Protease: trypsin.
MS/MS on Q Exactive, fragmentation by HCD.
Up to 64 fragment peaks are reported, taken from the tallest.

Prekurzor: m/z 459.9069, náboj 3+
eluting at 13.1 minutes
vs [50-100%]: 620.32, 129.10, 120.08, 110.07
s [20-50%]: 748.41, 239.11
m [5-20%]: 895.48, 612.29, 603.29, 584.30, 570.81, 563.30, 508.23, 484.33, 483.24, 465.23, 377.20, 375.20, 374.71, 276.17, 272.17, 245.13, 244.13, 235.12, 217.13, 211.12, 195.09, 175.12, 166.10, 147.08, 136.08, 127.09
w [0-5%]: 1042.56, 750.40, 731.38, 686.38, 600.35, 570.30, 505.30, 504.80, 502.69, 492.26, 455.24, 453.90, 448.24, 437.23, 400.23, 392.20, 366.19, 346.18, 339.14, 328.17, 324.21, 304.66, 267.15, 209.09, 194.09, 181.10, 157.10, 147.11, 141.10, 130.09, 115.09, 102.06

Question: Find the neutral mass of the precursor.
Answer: The expression (m/z − 1.00728) × 3 evaluates to 1376.699 Da.

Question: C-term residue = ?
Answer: Q = glutamine.

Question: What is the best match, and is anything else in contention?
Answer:
#1 HTPFFKGYRPQ (firm, 99%)

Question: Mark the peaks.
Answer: [(147.08, "y1"), (244.13, "y2"), (400.23, "y3"), (563.30, "y4"), (620.32, "y5"), (748.41, "y6"), (374.71, "y6(2+)"), (895.48, "y7"), (570.30, "y9(2+)"), (239.11, "b2"), (483.24, "b4"), (603.29, "y5-NH3"), (731.38, "y6-NH3"), (465.23, "b4-H2O"), (612.29, "b5-H2O"), (211.12, "a2"), (455.24, "a4"), (453.90, "p-H2O(3+)"), (217.13, "internal PF-CO"), (245.13, "internal PF"), (276.17, "internal FK"), (328.17, "internal TPF-H2O"), (346.18, "internal TPF"), (377.20, "internal GYR"), (392.20, "internal PFF"), (110.07, "imm H"), (120.08, "imm F"), (136.08, "imm Y")]

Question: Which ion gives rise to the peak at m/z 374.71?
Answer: Ion y6(2+) is the peak at m/z 374.71: the last 6 residues (KGYRPQ), charge 2+.